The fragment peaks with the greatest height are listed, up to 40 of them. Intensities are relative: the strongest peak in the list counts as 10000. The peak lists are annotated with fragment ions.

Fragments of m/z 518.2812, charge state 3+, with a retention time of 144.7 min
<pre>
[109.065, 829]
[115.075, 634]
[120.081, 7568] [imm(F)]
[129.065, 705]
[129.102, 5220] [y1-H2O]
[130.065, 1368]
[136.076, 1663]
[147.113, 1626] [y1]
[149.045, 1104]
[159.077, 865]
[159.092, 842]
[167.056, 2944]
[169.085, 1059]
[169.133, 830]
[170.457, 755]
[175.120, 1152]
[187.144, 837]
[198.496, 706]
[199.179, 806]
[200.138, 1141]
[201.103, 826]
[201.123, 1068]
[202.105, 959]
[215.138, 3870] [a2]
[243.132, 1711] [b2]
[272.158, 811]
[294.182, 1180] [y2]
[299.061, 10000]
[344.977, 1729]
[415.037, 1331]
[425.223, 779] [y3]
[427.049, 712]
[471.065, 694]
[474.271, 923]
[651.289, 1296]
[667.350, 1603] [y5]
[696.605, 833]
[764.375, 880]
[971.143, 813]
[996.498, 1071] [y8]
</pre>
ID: LEVSKDTLLEMFK, probability 99%
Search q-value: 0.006 | From protein: Threonine--tRNA ligase 2, cytoplasmic (Tars3, Q8BLY2) | Residues: 286-298 | Observed mass: 1551.822 Da

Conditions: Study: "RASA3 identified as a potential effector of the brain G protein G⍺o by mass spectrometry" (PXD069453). The sample analysed here came from Mus musculus. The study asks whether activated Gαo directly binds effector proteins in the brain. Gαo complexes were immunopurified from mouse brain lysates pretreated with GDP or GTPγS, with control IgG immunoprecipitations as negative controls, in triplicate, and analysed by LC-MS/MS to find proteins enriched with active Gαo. Experimental condition: material: whole brain lysate immunoprecipitate; treatment: anti-Gαo IP, GTPγS; dose: 100 µM nucleotide; extract: gel plug in-gel tryptic digest. Peptides were generated by digestion with trypsin. MS instrument: Q Exactive Plus | fragmentation: HCD.